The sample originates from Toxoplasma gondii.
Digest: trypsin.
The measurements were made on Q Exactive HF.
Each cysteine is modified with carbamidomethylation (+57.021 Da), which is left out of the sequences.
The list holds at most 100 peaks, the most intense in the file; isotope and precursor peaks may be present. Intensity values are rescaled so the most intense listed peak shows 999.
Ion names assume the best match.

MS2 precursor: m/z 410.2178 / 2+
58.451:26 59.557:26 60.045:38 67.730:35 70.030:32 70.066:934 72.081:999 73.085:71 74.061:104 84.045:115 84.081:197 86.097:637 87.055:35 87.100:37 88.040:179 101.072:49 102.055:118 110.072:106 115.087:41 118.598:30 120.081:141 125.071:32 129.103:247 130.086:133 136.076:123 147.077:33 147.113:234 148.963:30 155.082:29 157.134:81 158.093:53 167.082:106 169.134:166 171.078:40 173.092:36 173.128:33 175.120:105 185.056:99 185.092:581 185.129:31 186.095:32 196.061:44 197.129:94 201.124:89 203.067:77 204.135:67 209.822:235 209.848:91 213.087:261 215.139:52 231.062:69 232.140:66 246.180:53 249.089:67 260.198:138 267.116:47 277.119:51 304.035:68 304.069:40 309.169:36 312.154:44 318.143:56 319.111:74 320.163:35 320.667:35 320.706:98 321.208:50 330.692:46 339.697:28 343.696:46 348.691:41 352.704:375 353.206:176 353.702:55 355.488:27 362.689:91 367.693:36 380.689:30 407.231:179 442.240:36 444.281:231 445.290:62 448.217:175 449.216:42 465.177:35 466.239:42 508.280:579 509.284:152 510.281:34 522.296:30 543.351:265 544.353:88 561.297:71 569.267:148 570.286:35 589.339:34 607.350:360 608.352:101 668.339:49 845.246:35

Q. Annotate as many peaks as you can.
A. y1 at 147.113, y2 at 260.198, y3 at 407.231, y4 at 508.280, y5 at 607.350, y6^2+ at 352.704, b2 at 213.087, b3 at 312.154, y1-H2O at 129.103, y1-NH3 at 130.086, y4-CH4SO at 444.281, y5-CH4SO at 543.351, y5-H2O at 589.339, y6-CH4SO^2+ at 320.706, y6-H2O^2+ at 343.696, a1 at 88.040, a2 at 185.092, int PV-CO at 169.134, int VT-CO at 173.128, int PV at 197.129, int VT at 201.124, int TM[Oxidation] at 249.089, imm P at 70.066, imm V at 72.081, imm T at 74.061, imm K-NH3 at 84.081, imm L/I at 86.097, imm V M+1 at 73.085, imm L/I M+1 at 87.100, a2 M+1 at 186.095, y6-CH4SO^2+ M+1 at 321.208, y6^2+ M+1 at 353.206, y4 M+1 at 509.284, y5-CH4SO M+1 at 544.353, y5 M+1 at 608.352

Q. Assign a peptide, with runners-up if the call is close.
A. DPVTM[Oxidation]LK, 0.99

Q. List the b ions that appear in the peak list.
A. b2 and b3.

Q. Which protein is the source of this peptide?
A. Uncharacterized protein (TGME49_211030, A0A125YG59), residues 61 to 67.

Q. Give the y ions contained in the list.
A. y1, y2, y3, y4, y5 and y6.